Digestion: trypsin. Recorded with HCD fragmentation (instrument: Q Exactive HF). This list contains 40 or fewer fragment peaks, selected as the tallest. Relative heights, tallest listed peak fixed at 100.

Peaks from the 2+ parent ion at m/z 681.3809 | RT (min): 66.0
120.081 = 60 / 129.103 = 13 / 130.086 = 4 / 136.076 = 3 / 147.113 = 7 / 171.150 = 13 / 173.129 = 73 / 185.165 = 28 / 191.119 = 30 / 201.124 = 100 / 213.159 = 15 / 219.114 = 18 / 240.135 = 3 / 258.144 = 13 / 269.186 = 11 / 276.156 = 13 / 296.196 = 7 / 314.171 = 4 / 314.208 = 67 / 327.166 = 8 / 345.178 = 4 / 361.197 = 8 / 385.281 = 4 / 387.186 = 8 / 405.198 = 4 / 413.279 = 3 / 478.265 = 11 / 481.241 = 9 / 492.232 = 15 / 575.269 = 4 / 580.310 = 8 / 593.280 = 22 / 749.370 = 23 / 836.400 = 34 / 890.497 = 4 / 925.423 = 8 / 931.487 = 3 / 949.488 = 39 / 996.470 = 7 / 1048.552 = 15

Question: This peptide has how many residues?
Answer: Residues: 13.

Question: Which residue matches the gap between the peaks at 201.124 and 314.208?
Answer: Delta = 113.084; match: leucine or isoleucine (L/I) (residue mass 113.084).

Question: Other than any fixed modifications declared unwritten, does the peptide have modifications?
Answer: No modification to report.

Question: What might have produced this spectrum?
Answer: SLLVLSGVTSEEK
Probability: 99%
Could also be: none

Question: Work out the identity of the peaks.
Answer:
* 129.10 = y1-H2O
* 130.09 = y1-NH3
* 147.11 = y1
* 173.13 = a2
* 185.17 = int LV-CO
* 201.12 = b2
* 213.16 = int LV
* 258.14 = y2-H2O
* 276.16 = y2
* 296.20 = b3-H2O
* 314.21 = b3
* 345.18 = int SGVT
* 385.28 = a4
* 387.19 = y3-H2O
* 405.20 = y3
* 413.28 = b4
* 492.23 = y4
* 575.27 = y5-H2O
* 593.28 = y5
* 749.37 = y7
* 836.40 = y8
* 949.49 = y9
* 1048.55 = y10

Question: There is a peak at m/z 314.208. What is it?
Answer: It is b3 at m/z 314.208: the first 3 residues (SLL), charge 1+.

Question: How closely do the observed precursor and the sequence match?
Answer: A theoretical m/z of 681.3798 puts the error at +1.7 ppm.

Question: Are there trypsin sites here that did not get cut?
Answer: No, none.

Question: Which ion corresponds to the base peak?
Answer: The peak at m/z 201.124 is b2: the first 2 residues (SL), charge 1+.